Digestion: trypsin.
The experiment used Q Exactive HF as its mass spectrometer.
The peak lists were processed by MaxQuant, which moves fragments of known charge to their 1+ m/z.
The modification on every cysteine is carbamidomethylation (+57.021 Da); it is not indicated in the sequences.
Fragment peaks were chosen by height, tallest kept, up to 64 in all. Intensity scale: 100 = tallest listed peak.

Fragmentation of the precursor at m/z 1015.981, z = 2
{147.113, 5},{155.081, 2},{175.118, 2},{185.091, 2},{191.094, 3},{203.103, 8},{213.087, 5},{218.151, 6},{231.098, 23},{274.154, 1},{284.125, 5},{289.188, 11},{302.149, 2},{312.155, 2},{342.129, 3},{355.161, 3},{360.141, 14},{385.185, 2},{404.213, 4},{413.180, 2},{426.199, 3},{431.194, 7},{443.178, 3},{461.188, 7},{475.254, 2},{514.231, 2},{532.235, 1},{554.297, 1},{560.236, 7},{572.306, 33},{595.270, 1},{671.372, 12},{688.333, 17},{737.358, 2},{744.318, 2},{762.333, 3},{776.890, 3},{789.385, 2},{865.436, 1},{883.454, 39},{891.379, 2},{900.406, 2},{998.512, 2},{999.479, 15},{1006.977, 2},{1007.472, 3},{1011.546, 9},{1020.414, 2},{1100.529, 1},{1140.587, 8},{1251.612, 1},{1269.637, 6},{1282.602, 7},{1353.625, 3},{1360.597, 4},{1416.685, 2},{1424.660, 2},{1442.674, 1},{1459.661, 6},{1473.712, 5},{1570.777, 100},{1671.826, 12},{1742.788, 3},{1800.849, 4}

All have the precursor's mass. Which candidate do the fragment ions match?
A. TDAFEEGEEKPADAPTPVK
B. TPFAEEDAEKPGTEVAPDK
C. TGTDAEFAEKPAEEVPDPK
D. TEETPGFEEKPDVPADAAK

The answer is D. Series b and y, matched ions: 1 for A, 1 for B, 1 for C and 26 for D.

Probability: 99%
Peak identities:
m/z 1570.777: y15
m/z 883.454: y9
m/z 572.306: y6
m/z 231.098: b2
m/z 688.333: int(PGFEEK)
m/z 360.141: b3
m/z 671.372: y7
m/z 1671.826: y16
m/z 289.188: y3
m/z 1011.546: y10
m/z 1140.587: y11
m/z 203.103: a2
m/z 431.194: int(PGFE)
m/z 560.236: int(PGFEE)
m/z 461.188: b4
m/z 1269.637: y12
m/z 218.151: y2
m/z 1459.661: b13
m/z 1473.712: y14
m/z 147.113: y1
m/z 213.087: b2-H2O
m/z 284.125: int(PAD)
m/z 1800.849: y17
m/z 404.213: y4
m/z 1360.597: b12
m/z 443.178: b4-H2O
m/z 355.161: int(PADA)
m/z 1742.788: b16
m/z 426.199: int(PADAA)
m/z 342.129: b3-H2O
m/z 776.890: y15-H2O(2+)
m/z 762.333: b7
m/z 1007.472: parent-NH3(2+)
m/z 737.358: y14(2+)
m/z 302.149: int(PGF)
m/z 891.379: b8
m/z 475.254: y5
m/z 1020.414: b9
m/z 1416.685: y13
m/z 1006.977: parent-H2O(2+)
m/z 744.318: b7-H2O
m/z 312.155: int(PDV)
m/z 155.081: int(PG)
m/z 865.436: y9-H2O
m/z 1251.612: y12-H2O
m/z 595.270: int(PDVPAD)
m/z 554.297: y6-H2O